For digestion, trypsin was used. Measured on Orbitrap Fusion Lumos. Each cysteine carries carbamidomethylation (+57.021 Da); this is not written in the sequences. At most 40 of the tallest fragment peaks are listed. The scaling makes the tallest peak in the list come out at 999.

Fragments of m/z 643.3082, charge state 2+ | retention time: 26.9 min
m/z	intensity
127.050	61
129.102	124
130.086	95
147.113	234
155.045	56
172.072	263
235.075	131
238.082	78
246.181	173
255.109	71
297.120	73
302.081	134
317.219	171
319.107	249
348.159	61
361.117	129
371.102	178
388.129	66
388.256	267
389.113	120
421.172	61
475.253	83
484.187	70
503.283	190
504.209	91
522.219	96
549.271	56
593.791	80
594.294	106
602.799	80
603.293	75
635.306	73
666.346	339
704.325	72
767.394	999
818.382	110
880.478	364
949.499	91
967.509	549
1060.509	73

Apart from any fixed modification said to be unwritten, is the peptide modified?
Yes, oxidation on M3.

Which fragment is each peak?
147.11 -> y1; 246.18 -> y2; 317.22 -> y3; 388.26 -> y4; 503.28 -> y5; 666.35 -> y6; 767.39 -> y7; 880.48 -> y8; 967.51 -> y9; 172.07 -> b2; 319.11 -> b3; 129.10 -> y1-H2O; 130.09 -> y1-NH3; 949.50 -> y9-H2O; 475.25 -> y9-H2O++; 155.05 -> b2-NH3; 255.11 -> b3-CH4SO; 302.08 -> b3-NH3; 388.13 -> b4-H2O; 389.11 -> b4-NH3; 235.08 -> internal M(ox)S; 348.16 -> internal M(ox)SL; 421.17 -> internal YDAA

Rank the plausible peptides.
GNM(ox)SLTYDAAVK [99%]

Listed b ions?
b2 and b3.

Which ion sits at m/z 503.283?
The peak at m/z 503.283 belongs to y5, i.e. the last 5 residues (DAAVK), charge 1+.

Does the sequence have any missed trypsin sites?
No missed sites.